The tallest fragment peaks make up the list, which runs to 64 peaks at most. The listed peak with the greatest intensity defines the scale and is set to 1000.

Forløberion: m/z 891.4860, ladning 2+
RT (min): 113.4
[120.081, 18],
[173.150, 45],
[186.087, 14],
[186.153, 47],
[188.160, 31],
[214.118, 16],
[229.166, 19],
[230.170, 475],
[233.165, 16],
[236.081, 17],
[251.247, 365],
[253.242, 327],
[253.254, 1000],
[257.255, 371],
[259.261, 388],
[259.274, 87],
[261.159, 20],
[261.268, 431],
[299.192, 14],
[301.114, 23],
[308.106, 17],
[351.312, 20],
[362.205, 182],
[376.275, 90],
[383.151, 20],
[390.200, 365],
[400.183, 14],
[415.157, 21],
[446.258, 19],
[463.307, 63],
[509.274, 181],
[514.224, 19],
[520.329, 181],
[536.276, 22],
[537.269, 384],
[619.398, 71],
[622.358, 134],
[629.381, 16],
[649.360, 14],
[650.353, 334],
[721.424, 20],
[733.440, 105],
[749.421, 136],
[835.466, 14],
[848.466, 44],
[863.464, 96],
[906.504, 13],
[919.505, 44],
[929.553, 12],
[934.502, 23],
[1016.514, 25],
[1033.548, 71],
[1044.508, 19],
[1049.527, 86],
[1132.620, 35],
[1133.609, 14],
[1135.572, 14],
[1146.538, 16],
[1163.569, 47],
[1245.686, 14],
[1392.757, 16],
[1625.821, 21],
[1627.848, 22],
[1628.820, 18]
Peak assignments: y1 (376.28) | y2 (463.31) | y3 (520.33) | y4 (619.40) | y5 (733.44) | y6 (848.47) | y7 (919.51) | y8 (1033.55) | y9 (1132.62) | y11 (1392.76) | b1 (390.20) | b2 (537.27) | b3 (650.35) | b4 (749.42) | b5 (863.46) | b6 (934.50) | b7 (1049.53) | b8 (1163.57) | y8-NH3 (1016.51) | b8-NH3 (1146.54) | a1 (362.21) | a2 (509.27) | a3 (622.36) | a4 (721.42) | a5 (835.47) | a6 (906.50) | a8 (1135.57) | internal NA (186.09) | internal VN (214.12) | internal FI-CO (233.17) | internal FI (261.16) | internal NAD (301.11) | internal VNAD (400.18) | internal NADN (415.16) | immonium F (120.08) | cleaved tag (230.17)
Candidates:
- [TMT6plex]-C[Carbamidomethyl]FIVNADNVGSK[TMT6plex]	99%
PTMs: a TMT 6/10/11-plex tag on the N-terminus, carbamidomethylation on C1 and a TMT 6/10/11-plex tag on K12
Chemical formula: C72[13C]8H130N18[15N]2O23S
Precursor mass error: +1.5 ppm
Explained intensity: 50%
Cleavages seen: 11 of 11
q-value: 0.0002
Stretches of unproven order: none

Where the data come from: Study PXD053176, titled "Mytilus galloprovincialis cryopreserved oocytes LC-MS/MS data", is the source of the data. Sample source (organism): Mytilus galloprovincialis. Recorded for this sample: material: oocytes; multiplexed conditions: seawater control, DMSO 1.5 M, ethylene glycol 1.5 M, each cryoprotectant with flash freezing or monitored slow freezing; fraction: 6. The digestion used trypsin. MS/MS acquired on LTQ Orbitrap Elite.